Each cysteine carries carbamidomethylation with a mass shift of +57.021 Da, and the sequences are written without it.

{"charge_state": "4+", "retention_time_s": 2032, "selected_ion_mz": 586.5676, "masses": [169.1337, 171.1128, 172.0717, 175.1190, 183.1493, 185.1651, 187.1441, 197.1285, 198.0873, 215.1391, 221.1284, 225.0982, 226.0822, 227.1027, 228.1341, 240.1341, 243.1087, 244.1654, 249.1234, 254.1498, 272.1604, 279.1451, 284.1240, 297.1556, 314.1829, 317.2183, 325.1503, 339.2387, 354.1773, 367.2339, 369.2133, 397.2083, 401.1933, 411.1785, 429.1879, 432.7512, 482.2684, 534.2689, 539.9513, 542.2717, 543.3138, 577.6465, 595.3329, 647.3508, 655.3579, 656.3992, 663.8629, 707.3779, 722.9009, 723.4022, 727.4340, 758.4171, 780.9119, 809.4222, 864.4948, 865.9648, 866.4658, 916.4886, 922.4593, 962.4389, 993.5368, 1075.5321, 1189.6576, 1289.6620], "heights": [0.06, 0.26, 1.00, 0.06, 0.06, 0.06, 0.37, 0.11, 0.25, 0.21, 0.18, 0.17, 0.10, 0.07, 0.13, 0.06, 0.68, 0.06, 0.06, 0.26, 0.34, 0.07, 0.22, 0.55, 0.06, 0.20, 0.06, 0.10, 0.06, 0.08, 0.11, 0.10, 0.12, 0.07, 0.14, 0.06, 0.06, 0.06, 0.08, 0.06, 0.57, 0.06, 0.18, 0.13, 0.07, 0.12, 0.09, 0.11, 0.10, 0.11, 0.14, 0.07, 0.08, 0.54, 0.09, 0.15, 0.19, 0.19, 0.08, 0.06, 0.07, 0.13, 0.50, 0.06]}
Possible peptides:
1. GNAVGLTLGFSHPVEHALPEGIK - confident
Modifications: none; Elemental formula: C106H167N29O31; Precursor mass error: +1.3 ppm; Explained intensity: 71%; Bonds covered: 15 of 22; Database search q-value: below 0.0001; From protein: Large ribosomal subunit protein uL6 (rplF, B6EPU0); Position in protein: 100-122; Measured neutral mass: 2342.241 Da
Explained peaks:
- 172.07: b2
- 243.11: b3
- 543.31: y5
- 809.42: y15 2+
- 1189.66: y11
- 187.14: internal-LT-CO
- 272.16: y5 2+
- 171.11: internal-AV
- 284.12: internal-PEG
- 215.14: internal-LT
- 317.22: y3
- 866.47: y16 2+ isotope
- 916.49: y17 2+
- 595.33: y11 2+
- 225.10: b3-H2O
- 865.96: y16 2+
- 429.19: internal-GFSH
- 727.43: y7
- 228.13: internal-AVG
- 647.35: internal-PVEHAL
- 656.40: y6
- 197.13: internal-PV
- 707.38: y13 2+
- 397.21: internal-LPEG
- 226.08: b3-NH3
- 663.86: y12 2+
- 864.49: y8
- 780.91: y14 2+
- 539.95: y15 3+
- 227.10: internal-PE
- 993.54: y9
- 432.75: y8 2+
- 169.13: internal-PV-CO
- 534.27: internal-PVEHA
- 325.15: b4-NH3
- 577.65: y16 3+

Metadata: Taxon: Aliivibrio salmonicida LFI1238. Recorded for this sample: strain: LFI1238; medium: minimal medium with 1% beta-chitin as sole carbon source; time: mid-exponential phase. Peptides were produced with trypsin as the protease. Setup: Q Exactive, HCD.